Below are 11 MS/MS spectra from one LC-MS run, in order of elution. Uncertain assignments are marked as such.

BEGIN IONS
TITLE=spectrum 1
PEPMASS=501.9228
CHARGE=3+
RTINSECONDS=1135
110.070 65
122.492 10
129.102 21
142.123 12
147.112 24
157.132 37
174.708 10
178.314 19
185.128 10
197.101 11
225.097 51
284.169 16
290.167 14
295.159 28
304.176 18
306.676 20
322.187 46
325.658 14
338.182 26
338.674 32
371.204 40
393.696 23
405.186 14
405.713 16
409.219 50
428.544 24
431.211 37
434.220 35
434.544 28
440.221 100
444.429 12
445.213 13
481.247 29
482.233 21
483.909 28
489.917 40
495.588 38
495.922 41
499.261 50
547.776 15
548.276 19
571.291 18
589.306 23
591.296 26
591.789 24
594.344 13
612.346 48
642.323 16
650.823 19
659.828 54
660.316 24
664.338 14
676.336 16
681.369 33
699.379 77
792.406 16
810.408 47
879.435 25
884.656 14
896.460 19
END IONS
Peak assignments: Imm-H (110.07); y1-18 (129.10); y1 (147.11); a2 (157.13); b2 (185.13); int. HS-28 (197.10); int. HS (225.10); y2 (284.17); b6-18^2 (295.16); b3-18 (304.18); y5^2 (306.68); b3 (322.19); int. LHS (338.18); b7-18^2 (338.67); y3 (371.20); y7^2 (405.71); b4 (409.22); y8-18^2 (440.22); y4-18 (481.25); y4-17 (482.23); p-18^3 (495.92); y4 (499.26); y10^2 (548.28); b6-18 (589.31); y11^2 (591.79); y5-18 (594.34); y5 (612.35); y12^2 (660.32); b7-18 (676.34); y6-18 (681.37); y6 (699.38); y7-18 (792.41); y7 (810.41); y8-18 (879.44)
ID: ALHSPTSQ[-17.0265]SLQSHK
How sure: leaning, 75%
Runners-up: something unlisted - doubtful, 25%

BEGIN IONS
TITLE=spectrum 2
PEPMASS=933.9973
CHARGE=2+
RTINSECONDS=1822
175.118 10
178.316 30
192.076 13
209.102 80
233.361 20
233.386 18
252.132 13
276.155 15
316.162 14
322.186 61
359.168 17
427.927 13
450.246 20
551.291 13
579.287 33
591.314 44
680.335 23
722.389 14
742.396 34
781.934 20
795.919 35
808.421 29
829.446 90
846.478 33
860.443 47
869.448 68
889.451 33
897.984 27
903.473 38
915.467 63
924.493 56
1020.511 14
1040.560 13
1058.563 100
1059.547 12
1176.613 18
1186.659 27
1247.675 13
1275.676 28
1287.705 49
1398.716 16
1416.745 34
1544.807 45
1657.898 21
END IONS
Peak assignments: b2 (209.10); y2 (276.16); b3 (322.19); b4 (450.25); a5 (551.29); b5 (579.29); y5 (591.31); b6 (680.34); b13^2 (722.39); b14^2 (795.92); b7 (808.42); y14^2 (829.45); y7 (846.48); b15^2 (860.44); y15^2 (897.98); p-18^2 (924.49); b9 (1020.51); y9-18 (1040.56); y9 (1058.56); b10 (1176.61); y10 (1186.66); b11 (1275.68); y11 (1287.71); y12 (1416.75); y13 (1544.81); y14 (1657.90)
ID: AHLQETKPDRVPAFEK selected as M+1
How sure: confident, 99%
Mods: none
Matched intensity: 69%
Bonds covered: 13 of 15

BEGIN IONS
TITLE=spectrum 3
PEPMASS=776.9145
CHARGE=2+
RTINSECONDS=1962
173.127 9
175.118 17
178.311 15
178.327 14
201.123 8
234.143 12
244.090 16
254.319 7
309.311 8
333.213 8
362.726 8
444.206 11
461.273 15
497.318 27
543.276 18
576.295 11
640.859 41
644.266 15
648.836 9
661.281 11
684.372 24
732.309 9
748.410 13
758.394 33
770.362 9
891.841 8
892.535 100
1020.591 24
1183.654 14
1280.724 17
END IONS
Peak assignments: y4 (497.32); y12^2 (640.86); b7-17 (644.27); y13^2 (684.37); y8 (892.54); y10 (1020.59); y11 (1183.65)
ID: ANSPYGAPQAVPRPK
How sure: fairly confident, 90%
Mods: none
Matched intensity: 46%
Bonds covered: 6 of 14

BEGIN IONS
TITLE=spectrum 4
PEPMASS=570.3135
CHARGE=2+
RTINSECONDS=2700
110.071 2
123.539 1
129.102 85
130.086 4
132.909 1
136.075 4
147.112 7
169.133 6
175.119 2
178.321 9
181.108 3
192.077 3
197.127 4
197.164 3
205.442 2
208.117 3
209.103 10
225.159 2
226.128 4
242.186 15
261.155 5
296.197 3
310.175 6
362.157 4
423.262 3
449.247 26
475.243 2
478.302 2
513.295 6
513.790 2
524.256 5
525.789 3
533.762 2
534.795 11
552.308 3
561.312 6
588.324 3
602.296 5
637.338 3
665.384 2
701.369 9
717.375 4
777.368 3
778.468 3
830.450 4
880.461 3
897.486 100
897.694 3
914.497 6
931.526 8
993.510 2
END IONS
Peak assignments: Imm-H (110.07); y1-18 (129.10); y1-17 (130.09); Imm-Y (136.08); y1 (147.11); a2 (181.11); b2 (209.10); y2 (310.18); b3 (362.16); y3 (423.26); b4 (475.24); y8-18^2 (525.79); y8^2 (534.80); y4 (552.31); p-18^2 (561.31); b5 (588.32); y5 (665.38); b6 (717.38); y6 (778.47); b7 (830.45); y7-17 (914.50); y7 (931.53); b8 (993.51)
ID: AHH[+15.9949]LIELYK
How sure: fairly confident, 90%
Mods: oxidation on H3
Matched intensity: 45%
Bonds covered: 8 of 8

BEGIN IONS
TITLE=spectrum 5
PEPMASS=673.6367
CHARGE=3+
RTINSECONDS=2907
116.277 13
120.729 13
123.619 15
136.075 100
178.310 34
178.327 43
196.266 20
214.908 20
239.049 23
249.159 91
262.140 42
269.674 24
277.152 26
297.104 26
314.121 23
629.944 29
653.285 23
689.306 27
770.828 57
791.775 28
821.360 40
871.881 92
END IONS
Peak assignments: Imm-Y (136.08); a2 (249.16); y2 (262.14); b2 (277.15); y5 (653.29); y12^2 (689.31); y13^2 (770.83); y14^2 (821.36); y15^2 (871.88)
ID: LYTTYNASSHDIEFDDK
How sure: fairly confident, 90%
Mods: none
Matched intensity: 62%
Bonds covered: 6 of 16

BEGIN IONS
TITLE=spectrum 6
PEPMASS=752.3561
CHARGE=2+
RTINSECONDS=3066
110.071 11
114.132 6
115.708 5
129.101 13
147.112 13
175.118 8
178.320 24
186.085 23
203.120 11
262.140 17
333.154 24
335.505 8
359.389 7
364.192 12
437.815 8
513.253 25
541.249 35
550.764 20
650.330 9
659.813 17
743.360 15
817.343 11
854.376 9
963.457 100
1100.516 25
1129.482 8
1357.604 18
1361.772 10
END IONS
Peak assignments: Imm-H (110.07); y1-18 (129.10); y1 (147.11); b2 (186.09); y2 (262.14); b3 (333.15); a5 (513.25); b5 (541.25); y10^2 (550.76); y6 (650.33); y12^2 (659.81); p-18^2 (743.36); b8 (854.38); y9 (963.46); y10 (1100.52); b11 (1129.48); b13 (1357.60)
ID: GQFAHPTDSTSLDK
How sure: confident, 99%
Mods: none
Matched intensity: 78%
Bonds covered: 8 of 13

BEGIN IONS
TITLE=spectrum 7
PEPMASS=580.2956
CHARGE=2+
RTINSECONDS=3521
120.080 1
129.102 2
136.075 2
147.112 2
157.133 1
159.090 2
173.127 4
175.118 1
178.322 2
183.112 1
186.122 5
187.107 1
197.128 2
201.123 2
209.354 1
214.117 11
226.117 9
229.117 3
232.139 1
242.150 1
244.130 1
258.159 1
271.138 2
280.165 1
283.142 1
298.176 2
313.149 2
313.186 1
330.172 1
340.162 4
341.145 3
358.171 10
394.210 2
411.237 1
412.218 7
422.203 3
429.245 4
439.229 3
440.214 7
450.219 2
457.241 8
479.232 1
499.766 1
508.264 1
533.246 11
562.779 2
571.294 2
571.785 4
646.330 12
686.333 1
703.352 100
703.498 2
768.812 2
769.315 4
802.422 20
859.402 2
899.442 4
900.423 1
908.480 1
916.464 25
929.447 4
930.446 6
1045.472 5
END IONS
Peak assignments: Imm-F (120.08); y1 (175.12); int. VN-28 (186.12); int. SV (187.11); int. VN (214.12); b3-18 (226.12); y2 (232.14); b3 (244.13); int. NVG (271.14); int. VNV (313.19); b4-18 (340.16); b4-17 (341.15); b4 (358.17); a5 (429.25); b5-18 (439.23); b5-17 (440.21); y9-17^2 (450.22); b5 (457.24); y10^2 (508.26); y5 (533.25); p-18^2 (571.29); p-17^2 (571.79); y6 (646.33); y7-17 (686.33); y7 (703.35); y8 (802.42); y9-17 (899.44); y9 (916.46)
ID: GSVNVGIN[-17.0265]GFGR
How sure: leaning, 70%
Runners-up: something unlisted - doubtful, 30%

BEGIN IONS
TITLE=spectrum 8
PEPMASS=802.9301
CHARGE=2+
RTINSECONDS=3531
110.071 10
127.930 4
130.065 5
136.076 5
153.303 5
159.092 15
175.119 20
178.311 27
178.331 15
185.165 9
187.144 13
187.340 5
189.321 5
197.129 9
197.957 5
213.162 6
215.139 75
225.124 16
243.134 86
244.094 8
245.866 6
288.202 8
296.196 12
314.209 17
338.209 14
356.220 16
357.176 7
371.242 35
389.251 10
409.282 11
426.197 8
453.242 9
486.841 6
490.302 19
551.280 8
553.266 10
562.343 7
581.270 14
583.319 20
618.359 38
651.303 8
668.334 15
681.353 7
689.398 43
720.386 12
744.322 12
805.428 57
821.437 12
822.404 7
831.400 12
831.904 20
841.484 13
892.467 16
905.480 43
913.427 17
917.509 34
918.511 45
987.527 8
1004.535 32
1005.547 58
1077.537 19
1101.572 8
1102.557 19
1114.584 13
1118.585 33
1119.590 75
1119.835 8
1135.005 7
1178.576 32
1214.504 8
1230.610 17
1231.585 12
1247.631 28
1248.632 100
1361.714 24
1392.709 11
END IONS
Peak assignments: y1 (175.12); a2 (215.14); b2-18 (225.12); b2 (243.13); int. DAG (244.09); y2 (288.20); b3-18 (338.21); b3 (356.22); int. IEN (357.18); y3-18 (371.24); y3 (389.25); y4 (490.30); y11-17^2 (551.28); y6 (618.36); b6-18 (668.33); y7 (689.40); y9 (917.51); y9 iso1 (918.51); y10-17 (987.53); y10 (1004.54); y10 iso1 (1005.55); y11-17 (1101.57); y11 (1118.59); y11 iso1 (1119.59); y12-17 (1230.61); y12 (1247.63); y12 iso1 (1248.63)
ID: ELIENSLDAGATTIR selected as M+2
How sure: fairly confident, 90%
Mods: none
Matched intensity: 57%
Bonds covered: 11 of 14

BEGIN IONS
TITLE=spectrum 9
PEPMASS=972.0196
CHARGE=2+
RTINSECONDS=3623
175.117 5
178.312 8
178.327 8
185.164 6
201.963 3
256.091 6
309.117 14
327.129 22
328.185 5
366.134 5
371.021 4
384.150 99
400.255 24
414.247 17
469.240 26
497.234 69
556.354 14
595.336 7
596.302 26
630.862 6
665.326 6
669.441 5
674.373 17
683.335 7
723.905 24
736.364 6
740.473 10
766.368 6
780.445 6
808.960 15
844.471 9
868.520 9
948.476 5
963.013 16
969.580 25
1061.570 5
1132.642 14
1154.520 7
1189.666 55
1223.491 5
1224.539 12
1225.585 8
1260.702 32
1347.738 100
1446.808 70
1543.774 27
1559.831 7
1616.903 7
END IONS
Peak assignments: b3 (256.09); b4-18 (309.12); b4 (327.13); b5 (384.15); y4 (400.26); a6 (469.24); b6 (497.23); y5 (556.35); y11^2 (595.34); b7 (596.30); y12^2 (630.86); b8-18 (665.33); y6 (669.44); y13^2 (674.37); b8 (683.34); y14^2 (723.91); b9-18 (736.36); y7 (740.47); y15^2 (780.45); y16^2 (808.96); y17^2 (844.47); p-18^2 (963.01); y9 (969.58); y10 (1132.64); y11 (1189.67); y12 (1260.70); y13 (1347.74); y14 (1446.81); b16 (1543.77); y16 (1616.90)
ID: AN[-17.0265]SAGIVSAGYTQALRPGVK
How sure: leaning, 70%
Runners-up: something unlisted - doubtful, 30%

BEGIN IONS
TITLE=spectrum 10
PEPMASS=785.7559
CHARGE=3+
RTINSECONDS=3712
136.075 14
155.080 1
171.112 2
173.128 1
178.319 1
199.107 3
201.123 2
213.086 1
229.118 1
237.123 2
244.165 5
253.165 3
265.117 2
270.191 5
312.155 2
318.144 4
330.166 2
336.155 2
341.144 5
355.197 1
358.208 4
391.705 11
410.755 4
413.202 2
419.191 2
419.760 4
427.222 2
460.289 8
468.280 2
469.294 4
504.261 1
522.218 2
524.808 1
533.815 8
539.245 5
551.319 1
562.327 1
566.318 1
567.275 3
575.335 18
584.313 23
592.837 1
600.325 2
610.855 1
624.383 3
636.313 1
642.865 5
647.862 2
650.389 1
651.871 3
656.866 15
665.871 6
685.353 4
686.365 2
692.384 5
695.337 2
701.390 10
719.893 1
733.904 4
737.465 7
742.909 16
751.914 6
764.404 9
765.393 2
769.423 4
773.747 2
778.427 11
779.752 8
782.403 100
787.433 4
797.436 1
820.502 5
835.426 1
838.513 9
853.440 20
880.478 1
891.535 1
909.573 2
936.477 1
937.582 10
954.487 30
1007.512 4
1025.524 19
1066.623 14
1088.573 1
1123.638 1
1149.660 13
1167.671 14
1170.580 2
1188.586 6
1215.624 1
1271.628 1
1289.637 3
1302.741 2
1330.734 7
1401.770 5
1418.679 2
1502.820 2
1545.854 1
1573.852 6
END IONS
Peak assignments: Imm-Y (136.08); int. PG (155.08); int. PT-28 (171.11); int. SI-28 (173.13); int. PT (199.11); int. SI (201.12); int. VE (229.12); int. TY-28 (237.12); y2 (244.17); b2-17 (253.17); int. TY (265.12); b2 (270.19); int. TVE-18 (312.16); int. TYA-18 (318.14); int. TVE (330.17); int. TYA (336.16); int. PEN (341.14); int. PGSI (355.20); y3 (358.21); y7^2 (391.71); b8-18^2 (410.76); b8^2 (419.76); y8^2 (427.22); b9-18^2 (460.29); int. PGSIL (468.28); b9^2 (469.29); y10-18^2 (504.26); b10-18^2 (524.81); b10^2 (533.82); int. PTPEN (539.25); y5-17 (567.28); b11-18^2 (575.34); b6 (624.38); y12-18^2 (636.31); b12-18^2 (656.87); b12^2 (665.87); y6 (685.35); b13-18^2 (692.38); b13^2 (701.39); b7 (737.47); b14-18^2 (742.91); b14^2 (751.91); b15-18^2 (778.43); p-18^3 (779.75); y7 (782.40); b15^2 (787.43); b8-18 (820.50); y8-18 (835.43); b8 (838.51); y8 (853.44); y9-18 (936.48); b9 (937.58); y9 (954.49); y10-18 (1007.51); y10 (1025.52); b10 (1066.62); b11-18 (1149.66); b11 (1167.67); y11-18 (1170.58); y11 (1188.59); y12-18 (1271.63); y12 (1289.64); a12 (1302.74); b12 (1330.73); b13 (1401.77); y13 (1418.68); b14 (1502.82); a15 (1545.85); b15 (1573.85)
ID: LRPGSILTVETYATAPTPENPK
How sure: confident, 99%
Mods: none
Matched intensity: 86%
Bonds covered: 14 of 21
Source protein: Putative 50s ribosomal protein l19 (FGENESH: predicted gene_6.330, A0A0K3CG46)

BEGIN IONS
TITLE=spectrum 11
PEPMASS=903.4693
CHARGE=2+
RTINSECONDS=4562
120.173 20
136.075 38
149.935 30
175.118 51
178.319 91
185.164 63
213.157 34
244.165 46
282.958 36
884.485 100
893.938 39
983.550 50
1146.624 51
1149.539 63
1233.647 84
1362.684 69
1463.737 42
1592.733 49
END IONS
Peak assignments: Imm-Y (136.08); a2 (185.16); b2 (213.16); y2 (244.17); y8 (884.49); y9 (983.55); y10 (1146.62); y11 (1233.65); y12 (1362.68); y13 (1463.74)
ID: VIETESYVNELLGNPK selected as M+1
How sure: confident, 99%
Mods: none
Matched intensity: 60%
Bonds covered: 8 of 15

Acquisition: Species in the dataset: Yarrowia lipolytica and Rhodotorula toruloides. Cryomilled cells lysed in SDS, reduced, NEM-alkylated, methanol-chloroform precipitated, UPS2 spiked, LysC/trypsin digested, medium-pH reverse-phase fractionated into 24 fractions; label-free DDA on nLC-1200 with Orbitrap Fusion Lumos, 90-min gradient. Sample details: strain: IFO0880; material: cells; method: label-free data-dependent acquisition, Orbitrap Fusion Lumos. Protease for the digest: trypsin. The fragments were produced by HCD.